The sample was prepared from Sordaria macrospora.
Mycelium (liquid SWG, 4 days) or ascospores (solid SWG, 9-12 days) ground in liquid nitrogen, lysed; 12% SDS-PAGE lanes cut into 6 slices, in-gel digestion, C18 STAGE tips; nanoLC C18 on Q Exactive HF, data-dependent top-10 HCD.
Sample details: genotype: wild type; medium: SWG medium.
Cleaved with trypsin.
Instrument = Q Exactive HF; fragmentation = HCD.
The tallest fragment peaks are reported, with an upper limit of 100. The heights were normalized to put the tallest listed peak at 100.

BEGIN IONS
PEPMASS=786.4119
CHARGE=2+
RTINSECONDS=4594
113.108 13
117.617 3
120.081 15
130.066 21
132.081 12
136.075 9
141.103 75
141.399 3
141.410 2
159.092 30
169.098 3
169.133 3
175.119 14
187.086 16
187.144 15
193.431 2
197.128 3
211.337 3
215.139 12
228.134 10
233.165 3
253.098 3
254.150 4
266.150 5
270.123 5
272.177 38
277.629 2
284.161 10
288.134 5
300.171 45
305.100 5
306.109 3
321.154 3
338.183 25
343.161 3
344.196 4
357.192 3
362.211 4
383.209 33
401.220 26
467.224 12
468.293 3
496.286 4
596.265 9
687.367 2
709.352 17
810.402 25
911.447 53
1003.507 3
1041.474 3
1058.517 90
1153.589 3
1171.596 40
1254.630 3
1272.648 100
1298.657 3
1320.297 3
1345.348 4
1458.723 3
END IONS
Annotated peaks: 120.081 is immonium F, 136.075 is immonium Y, 159.092 is immonium W, 175.119 is y1+, 187.144 is internal TL-CO, 197.128 is internal TL-H2O, 215.139 is internal TL, 270.123 is internal WT-H2O, 272.177 is a2+, 288.134 is internal WT, 300.171 is b2+, 321.154 is y2-NH3+, 338.183 is y2+, 383.209 is b3-H2O+, 401.220 is b3+, 467.224 is y3+, 496.286 is b4-H2O+, 596.265 is y4+, 709.352 is y5+, 810.402 is y6+, 911.447 is y7+, 1058.517 is y8+, 1153.589 is y9-H2O+, 1171.596 is y9+, 1254.630 is y10-H2O+, 1272.648 is y10+, 1458.723 is y11+
Sequence: IWTLFTTLEEYR
Posterior probability: 99%
Calculated mass: 1570.8031 Da
Precursor error: +3.9 ppm
Bonds covered: 11 of 11
Protein match: FAD/NAD(P)-binding domain-containing protein (SMACR_05687, A0A8S8ZW16)
Residues: 169-180
Observed mass: 1570.809 Da
Stretches of unproven order: none